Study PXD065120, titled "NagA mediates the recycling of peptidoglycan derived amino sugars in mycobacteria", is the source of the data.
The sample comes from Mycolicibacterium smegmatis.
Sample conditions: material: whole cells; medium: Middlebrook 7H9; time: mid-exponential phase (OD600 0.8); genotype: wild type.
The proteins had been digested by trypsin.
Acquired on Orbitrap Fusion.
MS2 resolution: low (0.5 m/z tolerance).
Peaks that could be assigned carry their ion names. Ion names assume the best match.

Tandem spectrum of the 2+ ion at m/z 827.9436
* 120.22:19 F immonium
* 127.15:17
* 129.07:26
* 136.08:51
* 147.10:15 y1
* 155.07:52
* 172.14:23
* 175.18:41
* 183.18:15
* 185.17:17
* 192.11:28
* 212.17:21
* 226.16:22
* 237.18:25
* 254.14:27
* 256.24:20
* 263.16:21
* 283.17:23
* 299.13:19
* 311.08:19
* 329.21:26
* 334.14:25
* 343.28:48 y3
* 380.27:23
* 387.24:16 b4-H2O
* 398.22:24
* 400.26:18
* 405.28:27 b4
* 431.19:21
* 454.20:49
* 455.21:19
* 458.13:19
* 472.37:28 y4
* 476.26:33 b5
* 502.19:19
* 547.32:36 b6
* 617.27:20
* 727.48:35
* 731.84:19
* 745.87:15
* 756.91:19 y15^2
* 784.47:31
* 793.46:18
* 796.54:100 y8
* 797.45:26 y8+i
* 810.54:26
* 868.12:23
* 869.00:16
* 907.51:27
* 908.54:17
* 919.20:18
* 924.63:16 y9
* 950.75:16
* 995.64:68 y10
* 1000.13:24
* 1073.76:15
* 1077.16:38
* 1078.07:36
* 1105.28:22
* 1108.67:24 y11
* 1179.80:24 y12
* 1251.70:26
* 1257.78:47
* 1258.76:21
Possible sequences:
#1 AAFDAAIAQPGAVEPVK (confidence 0.99)
PTMs: none
Bonds covered: 10 of 16
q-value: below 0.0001
Protein match: Endoribonuclease L-PSP family protein (MSMEG_6875, A0R7D9)
Protein positions: 311-327
Neutral mass: 1653.873 Da